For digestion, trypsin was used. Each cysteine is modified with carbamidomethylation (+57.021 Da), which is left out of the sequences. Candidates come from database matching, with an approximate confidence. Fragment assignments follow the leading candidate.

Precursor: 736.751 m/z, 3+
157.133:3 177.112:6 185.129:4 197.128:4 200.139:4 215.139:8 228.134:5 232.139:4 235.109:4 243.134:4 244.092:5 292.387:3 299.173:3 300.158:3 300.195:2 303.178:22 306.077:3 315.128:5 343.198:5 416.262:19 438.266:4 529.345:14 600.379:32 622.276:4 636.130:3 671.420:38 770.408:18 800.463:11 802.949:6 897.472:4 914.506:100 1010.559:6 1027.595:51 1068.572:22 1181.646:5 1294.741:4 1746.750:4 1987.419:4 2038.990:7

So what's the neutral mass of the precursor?
First m/z − 1.00728, then × 3: 2207.231 Da.

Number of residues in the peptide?
Its length is 23 residues.

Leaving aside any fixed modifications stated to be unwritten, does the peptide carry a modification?
None to report.

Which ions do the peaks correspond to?
914.506 -> y_9+ | 1027.595 -> y_10+ | 671.420 -> y_7+ | 600.379 -> y_6+ | 303.178 -> y_3+ | 1068.572 -> b_12+ | 416.262 -> y_4+ | 770.408 -> b_9+ | 529.345 -> y_5+ | 800.463 -> y_8+ | 215.139 -> b_2+ | 1010.559 -> y_10-NH3+ | 1181.646 -> b_13+ | 228.134 -> internal NI | 343.198 -> b_4+ | 244.092 -> internal NE | 315.128 -> internal NEA | 197.128 -> b_2-H2O+ | 232.139 -> y_2+ | 897.472 -> y_9-NH3+ | 185.129 -> internal LA | 438.266 -> b_5-H2O+ | 200.139 -> internal NI-CO | 1294.741 -> b_14+ | 157.133 -> internal LA-CO | 300.158 -> internal ADL | 299.173 -> internal LAN

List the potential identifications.
1. LTAGLAGADLANIINEAALLAGR | 99%

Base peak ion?
mz=914.506; ion=y_9+; description=the last 9 residues (NEAALLAGR), charge 1+

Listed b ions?
b2, b4, b9, b12, b13 and b14.